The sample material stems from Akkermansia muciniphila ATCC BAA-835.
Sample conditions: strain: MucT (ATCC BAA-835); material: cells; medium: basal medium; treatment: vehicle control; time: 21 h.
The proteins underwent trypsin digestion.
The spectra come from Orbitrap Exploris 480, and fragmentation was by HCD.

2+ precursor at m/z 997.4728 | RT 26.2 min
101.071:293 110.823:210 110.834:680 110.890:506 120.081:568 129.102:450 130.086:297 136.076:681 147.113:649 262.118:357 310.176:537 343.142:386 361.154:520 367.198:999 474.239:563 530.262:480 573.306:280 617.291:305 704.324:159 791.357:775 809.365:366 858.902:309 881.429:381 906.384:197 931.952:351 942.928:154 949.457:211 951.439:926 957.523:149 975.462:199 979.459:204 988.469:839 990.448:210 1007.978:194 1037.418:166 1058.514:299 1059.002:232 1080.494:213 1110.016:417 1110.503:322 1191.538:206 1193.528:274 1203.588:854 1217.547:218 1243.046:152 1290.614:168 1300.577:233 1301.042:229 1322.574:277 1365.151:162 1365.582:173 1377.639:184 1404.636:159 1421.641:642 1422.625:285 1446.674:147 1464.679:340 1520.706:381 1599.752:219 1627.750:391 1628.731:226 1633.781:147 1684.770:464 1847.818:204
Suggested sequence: MTQLVVERMDSSSYGYK
Reliability: 0.99
Other possibilities: -
Molecular formula: C85H136N22O29S2; Error: +1.3 ppm; Explained intensity: 62%; Backbone bonds with an ion: 16 of 16; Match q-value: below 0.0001; Protein: Prepilin-type N-terminal cleavage/methylation domain-containing protein (Amuc_1524, B2ULF8); Position in protein: 170-186; Protein's organism: Akkermansia muciniphila; Neutral mass: 1992.931 Da; Stretches of unproven order: none
Fragment assignments:
101.071 293 imm. Q
110.823 210 ?
110.834 680 ?
110.890 506 ?
120.081 568 ?
129.102 450 y1-H2O
130.086 297 y1-NH3
136.076 681 imm. Y
147.113 649 y1
262.118 357 ?
310.176 537 y2
343.142 386 b3-H2O
361.154 520 b3
367.198 999 y3
474.239 563 b4
530.262 480 y4
573.306 280 b5
617.291 305 y5
704.324 159 y6
791.357 775 y7
809.365 366 ?
858.902 309 ?
881.429 381 y15++
906.384 197 y8
931.952 351 y16++
942.928 154 ?
949.457 211 ?
951.439 926 ?
957.523 149 b8
975.462 199 ?
979.459 204 ?
988.469 839 prec-H2O++
990.448 210 ?
1007.978 194 ?
1037.418 166 y9
1058.514 299 ?
1059.002 232 ?
1080.494 213 ?
1110.016 417 ?
1110.503 322 ?
1191.538 206 ?
1193.528 274 y10
1203.588 854 b10
1217.547 218 ?
1243.046 152 ?
1290.614 168 b11
1300.577 233 ?
1301.042 229 ?
1322.574 277 y11
1365.151 162 ?
1365.582 173 ?
1377.639 184 b12
1404.636 159 ?
1421.641 642 y12
1422.625 285 ?
1446.674 147 b13-H2O
1464.679 340 b13
1520.706 381 y13
1599.752 219 a14
1627.750 391 b14
1628.731 226 ?
1633.781 147 y14
1684.770 464 b15
1847.818 204 b16